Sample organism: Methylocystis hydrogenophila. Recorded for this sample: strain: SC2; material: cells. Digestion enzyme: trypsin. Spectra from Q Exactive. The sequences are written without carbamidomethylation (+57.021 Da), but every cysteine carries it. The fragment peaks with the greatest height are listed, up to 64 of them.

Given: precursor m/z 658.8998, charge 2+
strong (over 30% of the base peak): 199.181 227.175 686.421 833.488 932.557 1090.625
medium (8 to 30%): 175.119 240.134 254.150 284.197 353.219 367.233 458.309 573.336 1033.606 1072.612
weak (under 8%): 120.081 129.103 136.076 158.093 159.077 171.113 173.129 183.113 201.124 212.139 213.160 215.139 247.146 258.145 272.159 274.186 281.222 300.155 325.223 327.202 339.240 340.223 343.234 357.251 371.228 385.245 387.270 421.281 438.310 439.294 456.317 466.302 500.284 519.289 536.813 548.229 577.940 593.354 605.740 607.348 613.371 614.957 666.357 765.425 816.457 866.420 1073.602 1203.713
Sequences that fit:
  LLGTVFLDALVR, 0.99
Modified residues: none
Calculated mass: 1315.7864 Da
Matched intensity: 88%
Interpreted peaks:
- 175.119: y(1)
- 274.186: y(2)
- 387.270: y(3)
- 458.309: y(4)
- 573.336: y(5)
- 686.421: y(6)
- 833.488: y(7)
- 932.557: y(8)
- 1033.606: y(9)
- 1090.625: y(10)
- 1203.713: y(11)
- 227.175: b(2)
- 284.197: b(3)
- 385.245: b(4)
- 158.093: y(1)-NH3
- 816.457: y(7)-NH3
- 1072.612: y(10)-H2O
- 1073.602: y(10)-NH3
- 536.813: y(10)-H2O++
- 593.354: y(11)-H2O++
- 367.233: b(4)-H2O
- 466.302: b(5)-H2O
- 613.371: b(6)-H2O
- 199.181: a(2)
- 357.251: a(4)
- 159.077: int GT
- 171.113: int LG
- 173.129: int TV-CO
- 183.113: int TV-H2O
- 201.124: int TV
- 213.160: int LV
- 240.134: int GTV-H2O
- 247.146: int VF
- 254.150: int LGT-H2O
- 258.145: int GTV
- 272.159: int LGT
- 300.155: int LDA
- 371.228: int LGTV
- 120.081: immonium F